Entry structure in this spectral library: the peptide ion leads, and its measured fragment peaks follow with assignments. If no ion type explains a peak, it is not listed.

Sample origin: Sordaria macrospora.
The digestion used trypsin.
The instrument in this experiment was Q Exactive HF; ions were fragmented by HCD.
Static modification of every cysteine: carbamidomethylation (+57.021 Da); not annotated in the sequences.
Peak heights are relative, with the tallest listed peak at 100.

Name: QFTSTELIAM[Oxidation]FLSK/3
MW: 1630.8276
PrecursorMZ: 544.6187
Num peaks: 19
120.081 52 immonium F
129.103 11 y1-H2O
147.113 16 y1
216.133 7 y2-H2O
219.079 27 internal AM[Oxidation]
234.145 40 y2
276.134 8 b2
347.229 9 y3
360.156 15 b3-NH3
366.146 33 internal AM[Oxidation]F
494.296 30 y4
577.332 8 y5-CH4SO
641.332 16 y5
676.295 31 b6-H2O
694.297 9 b6
712.371 100 y6
761.455 25 y7-CH4SO
789.375 8 b7-H2O
825.448 32 y7
Estimated confidence: near certain

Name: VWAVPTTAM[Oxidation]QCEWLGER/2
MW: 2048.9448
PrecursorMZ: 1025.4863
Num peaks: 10
175.119 7 y1
258.160 15 a2
286.156 70 b2
357.193 100 b3
361.182 7 y3
660.353 5 y5
1295.544 5 y10
1396.587 6 y11
1530.701 63 y13-CH4SO
1594.689 53 y13
Estimated confidence: near certain